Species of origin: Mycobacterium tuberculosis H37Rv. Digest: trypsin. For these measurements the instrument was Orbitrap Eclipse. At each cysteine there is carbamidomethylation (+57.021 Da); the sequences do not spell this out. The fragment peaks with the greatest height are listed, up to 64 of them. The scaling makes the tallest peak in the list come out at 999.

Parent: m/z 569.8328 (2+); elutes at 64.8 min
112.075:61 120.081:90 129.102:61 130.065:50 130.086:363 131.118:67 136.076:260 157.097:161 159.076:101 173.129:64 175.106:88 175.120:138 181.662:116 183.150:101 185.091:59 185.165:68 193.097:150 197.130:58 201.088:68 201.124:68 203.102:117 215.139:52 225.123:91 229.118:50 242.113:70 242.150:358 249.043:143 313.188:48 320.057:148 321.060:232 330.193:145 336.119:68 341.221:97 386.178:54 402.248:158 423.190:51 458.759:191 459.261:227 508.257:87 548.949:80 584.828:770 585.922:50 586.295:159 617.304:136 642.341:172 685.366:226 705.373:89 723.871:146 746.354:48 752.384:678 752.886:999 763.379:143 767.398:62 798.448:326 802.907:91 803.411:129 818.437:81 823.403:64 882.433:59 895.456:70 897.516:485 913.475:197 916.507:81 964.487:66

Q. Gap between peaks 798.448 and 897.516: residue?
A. The step is 99.068; valine (V) has residue mass 99.068 and matches it.

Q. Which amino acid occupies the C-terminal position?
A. Arginine [R].

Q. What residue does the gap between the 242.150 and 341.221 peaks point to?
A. The difference is 99.071, which corresponds to valine (V), residue mass 99.068.

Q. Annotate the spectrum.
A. 175.120: y(1); 586.295: y(5); 685.366: y(6); 798.448: y(7); 897.516: y(8); 242.150: b(2); 341.221: b(3); 225.123: b(2)-NH3

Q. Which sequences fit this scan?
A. LQVLVNEAPR - 99%

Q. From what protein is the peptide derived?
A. Conserved protein (Rv3013, O53260), residues 105 to 114.